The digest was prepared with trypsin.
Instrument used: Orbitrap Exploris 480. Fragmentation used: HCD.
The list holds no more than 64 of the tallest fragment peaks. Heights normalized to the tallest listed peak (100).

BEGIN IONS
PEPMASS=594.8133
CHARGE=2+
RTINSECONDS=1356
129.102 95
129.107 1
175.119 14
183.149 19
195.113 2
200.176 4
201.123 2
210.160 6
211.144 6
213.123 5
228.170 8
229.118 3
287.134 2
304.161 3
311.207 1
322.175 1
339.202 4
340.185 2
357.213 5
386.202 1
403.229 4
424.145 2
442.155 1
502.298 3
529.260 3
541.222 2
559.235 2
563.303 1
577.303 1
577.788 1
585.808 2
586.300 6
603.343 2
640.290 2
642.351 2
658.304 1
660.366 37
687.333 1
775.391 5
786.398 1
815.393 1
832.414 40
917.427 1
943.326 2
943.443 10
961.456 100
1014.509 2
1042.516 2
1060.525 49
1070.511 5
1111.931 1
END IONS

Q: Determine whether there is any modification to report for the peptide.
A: The answer is no.

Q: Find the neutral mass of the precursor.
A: 1187.612 Da. Working: subtract the proton mass 1.00728 from the m/z, then multiply by 2.

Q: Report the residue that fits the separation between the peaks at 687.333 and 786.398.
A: The gap equals 99.065 and corresponds to valine (V), which has a residue mass of 99.068.

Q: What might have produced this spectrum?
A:
1. KVEGDGTVVER, very high

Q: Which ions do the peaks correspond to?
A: 175.119 -> y1; 200.176 -> a2; 201.123 -> internal TV; 210.160 -> b2-H2O; 211.144 -> b2-NH3; 228.170 -> b2; 229.118 -> internal VE; 287.134 -> y2-NH3; 304.161 -> y2; 322.175 -> y6-NH3²⁺; 339.202 -> b3-H2O; 340.185 -> b3-NH3; 357.213 -> b3; 386.202 -> y3-NH3; 403.229 -> y3; 502.298 -> y4; 529.260 -> b5; 585.808 -> p-H2O²⁺; 586.300 -> p-NH3²⁺; 603.343 -> y5; 642.351 -> y6-H2O; 660.366 -> y6; 687.333 -> b7; 775.391 -> y7; 786.398 -> b8; 815.393 -> y8-NH3; 832.414 -> y8; 943.443 -> y9-H2O; 961.456 -> y9; 1014.509 -> b10; 1042.516 -> y10-H2O; 1060.525 -> y10

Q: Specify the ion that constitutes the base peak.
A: For m/z 961.456, the assignment is y9: the last 9 residues (EGDGTVVER), charge 1+.

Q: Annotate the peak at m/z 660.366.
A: The signal at m/z 660.366 is annotated y6: the last 6 residues (GTVVER), charge 1+.

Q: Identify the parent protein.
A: Uncharacterized protein (AXG93_203s1140, A0A176VIS7), residues 224 to 234.

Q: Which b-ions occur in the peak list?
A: b2, b3, b5, b7, b8 and b10.